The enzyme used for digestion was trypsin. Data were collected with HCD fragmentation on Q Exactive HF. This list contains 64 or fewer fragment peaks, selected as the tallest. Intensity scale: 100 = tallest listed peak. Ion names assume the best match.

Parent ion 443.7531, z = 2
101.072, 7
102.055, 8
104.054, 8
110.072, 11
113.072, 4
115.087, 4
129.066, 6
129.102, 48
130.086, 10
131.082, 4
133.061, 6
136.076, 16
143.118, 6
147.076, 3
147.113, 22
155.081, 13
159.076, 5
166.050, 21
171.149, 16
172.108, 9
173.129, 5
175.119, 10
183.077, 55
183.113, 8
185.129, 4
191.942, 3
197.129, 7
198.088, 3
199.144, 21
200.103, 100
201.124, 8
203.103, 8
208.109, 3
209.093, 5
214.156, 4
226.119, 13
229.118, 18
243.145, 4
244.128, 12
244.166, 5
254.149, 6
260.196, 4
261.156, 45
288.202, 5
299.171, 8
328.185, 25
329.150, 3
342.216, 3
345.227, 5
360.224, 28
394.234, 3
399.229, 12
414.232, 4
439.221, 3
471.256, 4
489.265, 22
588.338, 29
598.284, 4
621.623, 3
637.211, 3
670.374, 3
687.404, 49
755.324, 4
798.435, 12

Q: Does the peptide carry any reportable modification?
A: No reportable modification.

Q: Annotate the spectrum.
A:
ion	m/z
immonium Q	101.072
immonium E	102.055
y1-H2O	129.102
y1-NH3	130.086
y1	147.113
internal-VV-CO	171.149
a2	172.108
b2-NH3	183.077
internal-VV	199.144
b2	200.103
internal-VE-CO	201.124
internal-VE	229.118
y2-H2O	243.145
y2-NH3	244.128
y2	261.156
b3	299.171
internal-VVE	328.185
y3-H2O	342.216
y3	360.224
y7-H2O^2	399.229
y4-H2O	471.256
y4	489.265
y5	588.338
y6-NH3	670.374
y6	687.404
y7-NH3	798.435

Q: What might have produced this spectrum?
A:
* AQVVEVNK (0.99)

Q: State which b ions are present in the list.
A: b2 and b3.

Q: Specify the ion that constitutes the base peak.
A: mz=200.103; ion=b2; description=the first 2 residues (AQ), charge 1+